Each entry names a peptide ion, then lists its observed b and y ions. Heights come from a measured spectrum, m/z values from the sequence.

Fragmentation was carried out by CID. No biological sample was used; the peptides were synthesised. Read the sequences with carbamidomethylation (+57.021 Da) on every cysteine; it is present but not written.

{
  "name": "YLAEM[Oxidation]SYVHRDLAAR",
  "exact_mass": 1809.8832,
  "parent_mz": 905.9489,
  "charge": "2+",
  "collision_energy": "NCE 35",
  "peak_list": [[277.155,1,"b2"],[317.193,1,"y3"],[419.736,1,"y7²⁺"],[430.277,3,"y4"],[469.270,1,"y8²⁺"],[477.234,1,"b4"],[545.304,1,"y5"],[550.802,1,"y9²⁺"],[594.318,1,"y10²⁺"],[624.270,1,"b5"],[667.835,1,"y11²⁺"],[691.314,1,"b11²⁺"],[701.405,1,"y6"],[711.302,1,"b6"],[732.357,1,"y12²⁺"],[783.375,1,"b13²⁺"],[818.893,1,"b14²⁺"],[824.417,1,"y14²⁺"],[838.464,1,"y7"],[874.365,100,"b7"],[937.533,1,"y8"],[973.434,1,"b8"],[1100.596,1,"y9"],[1110.492,1,"b9"],[1266.594,1,"b10"],[1381.620,2,"b11"],[1494.705,1,"b12"],[1636.779,1,"b14"]]
}

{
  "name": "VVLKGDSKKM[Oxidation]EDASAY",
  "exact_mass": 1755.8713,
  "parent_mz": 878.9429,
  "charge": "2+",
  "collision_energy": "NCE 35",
  "peak_list": [[253.118,1,"y2"],[312.228,3,"b3"],[340.150,1,"y3"],[411.187,2,"y4"],[414.253,2,"b8²⁺"],[440.323,3,"b4"],[465.697,1,"y8²⁺"],[478.300,1,"b9²⁺"],[497.345,2,"b5"],[526.214,1,"y5"],[551.818,1,"b10²⁺"],[573.261,1,"y10²⁺"],[612.372,19,"b6"],[616.339,3,"b11²⁺"],[630.774,1,"y11²⁺"],[655.257,2,"y6"],[659.285,3,"y12²⁺"],[673.853,25,"b12²⁺"],[699.404,4,"b7"],[709.371,24,"b13²⁺"],[723.332,8,"y13²⁺"],[752.887,32,"b14²⁺"],[779.875,35,"y14²⁺"],[788.406,100,"b15²⁺"],[802.292,2,"y7"],[827.499,11,"b8"],[829.409,4,"y15²⁺"],[930.387,8,"y8"],[955.594,10,"b9"],[1058.482,3,"y9"],[1102.629,2,"b10"],[1145.514,17,"y10"],[1231.672,5,"b11"],[1260.541,3,"y11"],[1317.563,23,"y12"],[1346.698,6,"b12"],[1417.736,2,"b13"],[1445.658,4,"y13"],[1504.768,1,"b14"],[1558.742,1,"y14"]]
}

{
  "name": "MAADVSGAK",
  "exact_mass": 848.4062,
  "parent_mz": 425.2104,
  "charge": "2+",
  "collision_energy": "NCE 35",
  "peak_list": [[147.113,1,"y1"],[203.085,27,"b2"],[218.150,1,"y2"],[231.140,1,"y5²⁺"],[274.122,8,"b3"],[275.171,2,"y3"],[324.172,1,"y7²⁺"],[359.690,1,"y8²⁺"],[362.203,5,"y4"],[389.149,4,"b4"],[461.272,8,"y5"],[488.217,2,"b5"],[575.249,1,"b6"],[576.299,15,"y6"],[632.271,1,"b7"],[647.336,100,"y7"],[703.308,1,"b8"],[718.373,49,"y8"]]
}

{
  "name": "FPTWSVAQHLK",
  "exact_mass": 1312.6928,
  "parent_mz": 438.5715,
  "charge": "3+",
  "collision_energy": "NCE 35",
  "peak_list": [[147.113,2,"y1"],[199.132,1,"y3²⁺"],[245.128,14,"b2"],[260.197,4,"y2"],[263.161,1,"y4²⁺"],[298.679,12,"y5²⁺"],[346.176,2,"b3"],[348.214,15,"y6²⁺"],[391.730,4,"y7²⁺"],[397.256,5,"y3"],[484.769,5,"y8²⁺"],[525.314,8,"y4"],[527.759,8,"b9²⁺"],[532.255,1,"b4"],[535.293,40,"y9²⁺"],[583.819,100,"y10²⁺"],[584.301,100,"b10²⁺"],[596.352,19,"y5"],[619.287,7,"b5"],[695.420,4,"y6"],[718.356,6,"b6"],[782.452,6,"y7"],[789.393,1,"b7"],[917.452,1,"b8"],[968.531,1,"y8"],[1054.510,1,"b9"]]
}

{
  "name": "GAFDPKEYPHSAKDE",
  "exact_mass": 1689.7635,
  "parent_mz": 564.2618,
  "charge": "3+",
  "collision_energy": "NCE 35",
  "peak_list": [[196.095,1,"y3²⁺"],[263.087,13,"y2"],[275.129,1,"y5²⁺"],[276.134,3,"b3"],[343.659,7,"y6²⁺"],[373.179,1,"b7²⁺"],[391.161,11,"b4"],[391.182,11,"y3"],[392.185,7,"y7²⁺"],[454.711,1,"b8²⁺"],[462.219,3,"y4"],[473.717,9,"y8²⁺"],[488.214,1,"b5"],[503.237,2,"b9²⁺"],[538.238,4,"y9²⁺"],[549.251,17,"y5"],[571.767,2,"b10²⁺"],[602.286,4,"y10²⁺"],[615.283,4,"b11²⁺"],[616.309,1,"b6"],[650.801,100,"b12²⁺"],[650.812,100,"y11²⁺"],[686.310,6,"y6"],[708.326,9,"y12²⁺"],[714.849,7,"b13²⁺"],[745.352,8,"b7"],[772.362,7,"b14²⁺"],[781.860,12,"y13²⁺"],[783.363,5,"y7"],[817.378,1,"y14²⁺"],[908.415,8,"b8"],[946.427,2,"y8"],[1005.468,1,"b9"],[1075.469,2,"y9"],[1142.526,1,"b10"],[1203.564,1,"y10"],[1229.559,1,"b11"],[1300.596,1,"b12"],[1300.617,1,"y11"]]
}